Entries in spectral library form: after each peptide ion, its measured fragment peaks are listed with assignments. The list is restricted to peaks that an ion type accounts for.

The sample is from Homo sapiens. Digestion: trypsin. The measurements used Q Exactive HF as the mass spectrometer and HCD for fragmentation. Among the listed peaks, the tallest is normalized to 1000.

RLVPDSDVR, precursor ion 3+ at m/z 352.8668
BEGIN PEAKS
112.088(31) (imm R-NH3)
127.087(1000) (b(2)-NH3 2+)
158.093(75) (y(1)-NH3)
175.120(468) (y(1))
257.161(80) (y(2)-NH3)
270.194(59) (b(2))
274.188(298) (y(2))
341.266(47) (a(3))
369.263(87) (b(3))
476.249(29) (y(4))
END PEAKS
Probability correct: 0.99